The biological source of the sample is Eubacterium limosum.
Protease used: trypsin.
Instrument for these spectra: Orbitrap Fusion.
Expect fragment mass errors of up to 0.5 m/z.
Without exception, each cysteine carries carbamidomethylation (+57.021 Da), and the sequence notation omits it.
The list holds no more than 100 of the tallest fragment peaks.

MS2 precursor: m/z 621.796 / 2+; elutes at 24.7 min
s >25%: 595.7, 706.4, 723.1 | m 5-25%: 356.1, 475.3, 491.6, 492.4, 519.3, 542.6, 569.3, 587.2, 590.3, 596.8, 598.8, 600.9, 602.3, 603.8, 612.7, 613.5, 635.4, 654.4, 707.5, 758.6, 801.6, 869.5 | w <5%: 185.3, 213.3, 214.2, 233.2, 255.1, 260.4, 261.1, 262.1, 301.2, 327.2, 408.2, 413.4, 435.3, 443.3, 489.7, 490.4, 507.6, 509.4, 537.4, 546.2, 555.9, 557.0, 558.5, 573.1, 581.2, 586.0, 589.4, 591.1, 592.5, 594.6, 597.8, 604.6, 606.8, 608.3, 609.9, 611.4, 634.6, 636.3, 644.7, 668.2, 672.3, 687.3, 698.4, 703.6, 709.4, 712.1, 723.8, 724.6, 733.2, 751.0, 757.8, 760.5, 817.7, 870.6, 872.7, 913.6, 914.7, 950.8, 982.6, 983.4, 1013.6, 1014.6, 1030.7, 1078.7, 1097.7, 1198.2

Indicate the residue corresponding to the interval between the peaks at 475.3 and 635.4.
Peak-to-peak difference 160.1; matches cysteine (C) with carbamidomethylation, residue mass 160.0.

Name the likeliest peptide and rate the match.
{"EMLYACTNIK": "99%"}

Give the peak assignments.
475.3 y4, 635.4 y5, 706.4 y6, 869.5 y7, 435.3 y7++, 982.6 y8, 261.1 b2, 537.4 b4, 608.3 b5, 519.3 b4-H2O, 590.3 b5-H2O, 509.4 a4, 612.7 prec-H2O++, 591.1 b5-H2O M+1, 636.3 y5 M+1, 707.5 y6 M+1, 870.6 y7 M+1

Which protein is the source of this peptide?
short-chain-enoyl-CoA hydratase (B2M23_01190, A0AAC9QRI4), residues 157 to 166; the same sequence is also encoded elsewhere (other genes: 1).

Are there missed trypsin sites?
It has none.

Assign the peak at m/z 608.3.
The peak at m/z 608.3 is the ion b5, which here means the first 5 residues (EMLYA), charge 1+.

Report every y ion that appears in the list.
y4, y5, y6, y7 and y8.